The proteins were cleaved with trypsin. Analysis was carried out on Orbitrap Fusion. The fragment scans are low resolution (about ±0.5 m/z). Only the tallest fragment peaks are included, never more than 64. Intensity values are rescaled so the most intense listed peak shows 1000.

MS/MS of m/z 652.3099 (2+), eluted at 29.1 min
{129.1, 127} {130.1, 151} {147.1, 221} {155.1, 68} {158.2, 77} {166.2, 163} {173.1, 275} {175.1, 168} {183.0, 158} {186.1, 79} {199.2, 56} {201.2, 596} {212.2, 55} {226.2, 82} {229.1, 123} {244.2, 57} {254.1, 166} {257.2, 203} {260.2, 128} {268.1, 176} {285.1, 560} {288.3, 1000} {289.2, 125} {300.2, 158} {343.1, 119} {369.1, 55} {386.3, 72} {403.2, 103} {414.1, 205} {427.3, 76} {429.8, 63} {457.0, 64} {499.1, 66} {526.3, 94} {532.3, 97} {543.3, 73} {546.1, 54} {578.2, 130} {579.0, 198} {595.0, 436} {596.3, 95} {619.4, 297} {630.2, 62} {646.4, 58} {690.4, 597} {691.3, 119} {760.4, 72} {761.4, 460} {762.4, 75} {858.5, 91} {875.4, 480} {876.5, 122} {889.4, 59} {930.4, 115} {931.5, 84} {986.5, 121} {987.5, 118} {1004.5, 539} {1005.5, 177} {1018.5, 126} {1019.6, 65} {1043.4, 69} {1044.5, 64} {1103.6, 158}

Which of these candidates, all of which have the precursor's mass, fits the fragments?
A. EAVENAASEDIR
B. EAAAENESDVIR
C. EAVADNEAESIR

Best fit: A

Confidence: 99%
Peak annotations: [(288.3, "y2"), (690.4, "y6"), (201.2, "b2"), (1004.5, "y9"), (875.4, "y8"), (761.4, "y7"), (619.4, "y5"), (173.1, "a2"), (579.0, "y11-H2O^2"), (1005.5, "y9+i"), (175.1, "y1"), (1103.6, "y10"), (300.2, "b3"), (876.5, "y8+i"), (986.5, "y9-H2O"), (691.3, "y6+i"), (403.2, "y3"), (532.3, "y4"), (596.3, "b6-H2O"), (526.3, "b5-NH3"), (858.5, "y8-NH3"), (158.2, "y1-NH3"), (762.4, "y7+i"), (543.3, "b5"), (386.3, "y3-NH3")]